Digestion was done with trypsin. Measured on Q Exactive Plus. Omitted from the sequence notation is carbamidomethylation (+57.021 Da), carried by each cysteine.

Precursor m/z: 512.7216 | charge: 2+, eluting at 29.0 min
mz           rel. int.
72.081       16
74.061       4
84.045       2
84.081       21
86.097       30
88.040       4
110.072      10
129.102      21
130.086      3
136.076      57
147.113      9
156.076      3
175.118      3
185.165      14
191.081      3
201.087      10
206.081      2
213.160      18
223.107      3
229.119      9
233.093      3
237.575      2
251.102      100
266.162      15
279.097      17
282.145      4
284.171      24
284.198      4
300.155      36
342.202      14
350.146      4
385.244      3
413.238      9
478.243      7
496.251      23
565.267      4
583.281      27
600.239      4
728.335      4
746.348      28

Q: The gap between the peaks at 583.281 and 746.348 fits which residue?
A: Difference 163.067, in line with tyrosine (Y) (residue mass 163.063).

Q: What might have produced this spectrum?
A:
1. DYYSPDHK, 0.99

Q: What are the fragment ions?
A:
m/z 84.08: K-NH3 immonium
m/z 88.04: a1
m/z 110.07: H immonium
m/z 129.10: y1-H2O
m/z 130.09: y1-NH3
m/z 136.08: Y immonium
m/z 147.11: y1
m/z 251.10: a2
m/z 266.16: y2-H2O
m/z 279.10: b2
m/z 284.17: y2
m/z 350.15: int PDH
m/z 478.24: y4-H2O
m/z 496.25: y4
m/z 565.27: y5-H2O
m/z 583.28: y5
m/z 728.34: y6-H2O
m/z 746.35: y6

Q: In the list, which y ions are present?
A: y1, y2, y4, y5 and y6.

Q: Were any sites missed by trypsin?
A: Zero.

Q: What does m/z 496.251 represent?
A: Ion: y4. m/z: 496.251. Corresponds to the last 4 residues (PDHK), charge 1+.

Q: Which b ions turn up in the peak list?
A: b2.